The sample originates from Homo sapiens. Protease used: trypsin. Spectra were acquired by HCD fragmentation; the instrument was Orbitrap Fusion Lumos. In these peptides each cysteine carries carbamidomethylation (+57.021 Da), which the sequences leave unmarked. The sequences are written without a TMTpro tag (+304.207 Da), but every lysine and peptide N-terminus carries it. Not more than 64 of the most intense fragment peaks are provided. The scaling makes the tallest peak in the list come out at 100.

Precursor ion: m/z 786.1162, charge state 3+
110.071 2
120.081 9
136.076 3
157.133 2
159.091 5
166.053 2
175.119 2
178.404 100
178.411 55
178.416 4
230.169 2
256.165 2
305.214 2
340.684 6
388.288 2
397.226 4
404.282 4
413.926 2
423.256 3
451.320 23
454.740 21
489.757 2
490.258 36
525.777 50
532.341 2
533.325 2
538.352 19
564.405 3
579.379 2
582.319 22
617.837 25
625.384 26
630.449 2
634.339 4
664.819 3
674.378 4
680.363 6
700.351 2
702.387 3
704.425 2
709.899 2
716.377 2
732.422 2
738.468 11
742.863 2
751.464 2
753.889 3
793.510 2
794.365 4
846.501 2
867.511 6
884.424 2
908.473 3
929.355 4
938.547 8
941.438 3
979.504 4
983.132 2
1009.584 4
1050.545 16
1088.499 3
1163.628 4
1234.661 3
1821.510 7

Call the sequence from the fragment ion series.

The precursor has m/z 786.1162 and charge 3+, which gives a neutral mass of 2355.327 Da.

y ladder, read from the C-terminal end, beginning with water plus a proton (19.018):
y1 451.320: +432.302 = K(+304.21)
y2 538.352: +87.032 = S
y3 625.384: +87.032 = S
y4 738.468: +113.084 = L/I
y5 867.511: +129.043 = E
y6 938.547: +71.036 = A
y7 1009.584: +71.037 = A
Gap between the last y ion and the whole peptide (MH+): 1346.75 = residues not identified by this step

b ions, from the N-terminus, starting at a proton (1.007):
b2 533.325: +532.318 = maybe D + L/I, or E + V, or M + P, after taking off the terminal +304.21; order not shown
b3 680.363: +147.038 = M(+15.99)
b5 908.473: +228.110 = maybe D + L/I, or E + V, or M + P; order not shown
b6 979.504: +71.031 = A
b7 1050.545: +71.041 = A
b8 1163.628: +113.083 = L/I
b9 1234.661: +71.033 = A

Given the precursor mass, the b ion at 1234.661 and the y ion at 1009.584 break bonds that are 113.10 apart: L/I

What the steps support is [532.318]M[Oxidation][228.110]AALALAAELSSK; they leave the rest open. L = Leu or Ile.

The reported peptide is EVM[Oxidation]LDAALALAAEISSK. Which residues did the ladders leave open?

532.318 = [TMTpro]-EV (calculated 532.318)
228.110 = LD (calculated 228.111)
Whole peptide: calculated 2355.322 Da, measured 2355.327.

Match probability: 0.95
Identified fragments: internal AAL (256.165) | intact tag (305.214) | y1 (451.320) | b2 (533.325) | y2 (538.352) | y3 (625.384) | b3 (680.363) | y4 (738.468) | y5 (867.511) | b5 (908.473) | y6 (938.547) | b6 (979.504) | y7 (1009.584) | b7 (1050.545) | b8 (1163.628) | b9 (1234.661)